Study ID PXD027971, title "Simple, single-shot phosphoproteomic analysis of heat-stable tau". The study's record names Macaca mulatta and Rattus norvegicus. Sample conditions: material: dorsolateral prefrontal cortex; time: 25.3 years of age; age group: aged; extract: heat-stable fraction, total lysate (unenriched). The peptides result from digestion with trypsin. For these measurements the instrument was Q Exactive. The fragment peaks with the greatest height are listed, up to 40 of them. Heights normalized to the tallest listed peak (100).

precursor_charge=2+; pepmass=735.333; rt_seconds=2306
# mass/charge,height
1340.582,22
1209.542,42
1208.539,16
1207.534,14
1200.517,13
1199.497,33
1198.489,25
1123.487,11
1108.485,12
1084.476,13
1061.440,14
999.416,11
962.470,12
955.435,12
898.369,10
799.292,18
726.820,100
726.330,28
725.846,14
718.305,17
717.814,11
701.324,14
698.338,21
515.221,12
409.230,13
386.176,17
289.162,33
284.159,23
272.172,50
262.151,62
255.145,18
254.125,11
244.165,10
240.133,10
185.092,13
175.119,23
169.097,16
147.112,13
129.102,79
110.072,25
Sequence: NRDEQESAMHPR, 99%
PTMs: none
Elemental formula: C57H92N22O22S
Cleavages seen: 7 of 11
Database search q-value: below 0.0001
Neutral mass: 1468.651 Da
Ions assigned:
mz,ion
110.072,imm H
175.119,y1
254.125,b2-NH3
255.145,y2-NH3
272.172,y2
386.176,b3
409.230,y3
515.221,b4
698.338,y6
726.330,parent-H2O(2+)
726.820,parent-NH3(2+)
955.435,y8
1061.440,b9
1084.476,y9
1198.489,b10
1199.497,y10